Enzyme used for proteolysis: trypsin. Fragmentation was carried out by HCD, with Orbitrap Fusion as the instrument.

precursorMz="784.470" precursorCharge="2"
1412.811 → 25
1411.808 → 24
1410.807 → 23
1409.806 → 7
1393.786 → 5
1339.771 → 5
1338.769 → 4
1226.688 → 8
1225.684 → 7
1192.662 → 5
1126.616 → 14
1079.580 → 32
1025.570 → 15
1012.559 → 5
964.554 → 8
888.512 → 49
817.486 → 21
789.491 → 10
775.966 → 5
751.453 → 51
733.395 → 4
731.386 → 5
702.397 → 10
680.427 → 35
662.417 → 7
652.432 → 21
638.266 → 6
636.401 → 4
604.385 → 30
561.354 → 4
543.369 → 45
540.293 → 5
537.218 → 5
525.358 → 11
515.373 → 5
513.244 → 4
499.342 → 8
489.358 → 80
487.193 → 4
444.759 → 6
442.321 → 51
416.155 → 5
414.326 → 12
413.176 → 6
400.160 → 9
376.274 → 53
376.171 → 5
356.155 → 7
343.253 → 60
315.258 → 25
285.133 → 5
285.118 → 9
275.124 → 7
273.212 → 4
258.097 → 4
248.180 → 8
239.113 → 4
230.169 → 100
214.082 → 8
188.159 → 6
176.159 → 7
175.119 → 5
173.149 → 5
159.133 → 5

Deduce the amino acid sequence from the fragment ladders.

With a charge of 2+, the precursor at m/z 784.470 amounts to 1566.925 Da as a neutral molecule.

With water plus a proton (19.018) as the starting point, the y ladder from the C-terminus reads:
y1 376.274: +357.256 = K(+229.16)
y2 489.358: +113.084 = L/I
y3 604.385: +115.027 = D
y4 751.453: +147.068 = F
y5 888.512: +137.059 = H
y6 1025.570: +137.058 = H
y7 1126.616: +101.046 = T
y8 1225.684: +99.068 = V
Delta (MH+ - last y): 342.25 = L/I with the terminal +229.16

b series, N-terminal residue first, counted from a proton (1.007):
b1 343.253: +342.246 = L/I with the terminal +229.16
b2 442.321: +99.068 = V
b3 543.369: +101.048 = T
b4 680.427: +137.058 = H
b5 817.486: +137.059 = H
b6 964.554: +147.068 = F
b7 1079.580: +115.026 = D
b8 1192.662: +113.082 = L/I
Difference between MH+ less water and the last b ion: 357.26 = K(+229.16)

The spectrum is assigned to (+229.16)-LVTHHFDIK(+229.16), calculated mass 1566.929 Da. The ladders do not distinguish L from I.

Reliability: near certain
Peak annotations:
230.169  intact tag
239.113  internal TH
275.124  internal HH
285.133  internal HF
315.258  a(1)
343.253  b(1)
376.171  internal THH
376.274  y(1)
400.160  internal HFD
414.326  a(2)
442.321  b(2)
444.759  y(5)++
489.358  y(2)
513.244  internal HFDI
515.373  a(3)
525.358  b(3)-H2O
537.218  internal HHFD
540.293  b(7)++
543.369  b(3)
604.385  y(3)
652.432  a(4)
662.417  b(4)-H2O
680.427  b(4)
751.453  y(4)
789.491  a(5)
817.486  b(5)
888.512  y(5)
964.554  b(6)
1025.570  y(6)
1079.580  b(7)
1126.616  y(7)
1192.662  b(8)
1225.684  y(8)
1226.688  y(8) isotope